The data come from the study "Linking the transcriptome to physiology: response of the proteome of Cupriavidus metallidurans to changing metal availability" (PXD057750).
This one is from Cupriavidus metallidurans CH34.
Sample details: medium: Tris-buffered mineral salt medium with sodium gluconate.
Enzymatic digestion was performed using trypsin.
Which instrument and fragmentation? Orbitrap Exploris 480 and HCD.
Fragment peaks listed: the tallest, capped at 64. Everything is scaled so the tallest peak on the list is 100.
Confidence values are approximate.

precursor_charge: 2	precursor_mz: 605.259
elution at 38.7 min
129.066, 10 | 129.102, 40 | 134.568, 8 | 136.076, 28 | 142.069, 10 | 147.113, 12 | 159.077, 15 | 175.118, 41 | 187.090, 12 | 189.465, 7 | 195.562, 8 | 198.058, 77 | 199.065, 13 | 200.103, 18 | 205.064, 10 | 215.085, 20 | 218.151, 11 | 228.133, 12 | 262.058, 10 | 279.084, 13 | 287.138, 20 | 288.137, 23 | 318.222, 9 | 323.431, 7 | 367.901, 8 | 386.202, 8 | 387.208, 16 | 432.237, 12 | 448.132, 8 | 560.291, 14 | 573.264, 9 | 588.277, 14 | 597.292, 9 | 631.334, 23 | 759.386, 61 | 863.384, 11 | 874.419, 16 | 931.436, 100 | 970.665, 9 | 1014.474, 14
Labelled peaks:
175.118 y1
200.103 int(GAA)
215.085 b2-64
279.084 b2
432.237 y3
560.291 y4
573.264 precursor-64^2
631.334 y5
759.386 y7
874.419 y8
931.436 y9
1014.474 y10-64
Sequence: MM[Oxidation]GDGAAQWAR - 70%; M[Oxidation]MGDGAAQWAR - 30%
The peaks do not settle the modification site.
Source protein: Glutathione-dependent peroxiredoxin (Rmet_3122, Q1LIN2); Taxon: Cupriavidus metallidurans; Precursor neutral mass: 1208.503 Da